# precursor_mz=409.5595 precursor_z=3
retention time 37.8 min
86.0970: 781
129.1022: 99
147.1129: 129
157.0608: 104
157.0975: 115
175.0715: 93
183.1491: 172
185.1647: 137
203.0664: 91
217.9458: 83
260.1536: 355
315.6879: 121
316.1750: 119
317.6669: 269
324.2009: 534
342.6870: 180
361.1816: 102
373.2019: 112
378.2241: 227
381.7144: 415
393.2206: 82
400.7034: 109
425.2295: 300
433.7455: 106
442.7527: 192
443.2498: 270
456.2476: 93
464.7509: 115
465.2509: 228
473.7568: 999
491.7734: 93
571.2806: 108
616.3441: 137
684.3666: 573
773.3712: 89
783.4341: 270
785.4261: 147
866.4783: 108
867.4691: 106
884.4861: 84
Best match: LVLQDHQAFR [uncertain, 60%]
Peak assignments:
- imm. L/I, 86.0970
- a2, 185.1647
- y3, 393.2206
- y6, 773.3712

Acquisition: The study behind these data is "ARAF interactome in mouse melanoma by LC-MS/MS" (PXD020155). The sample was obtained from Mus musculus. Sample conditions: strain: NRAS-mutated mouse melanoma cells; material: cultured melanoma cells; medium: HAM F-12 with 10% fetal bovine serum; extract: anti-ARAF immunoprecipitation, on-bead tryptic digest. The digesting enzyme was trypsin. Instrument = Q Exactive HF-X; fragmentation = HCD.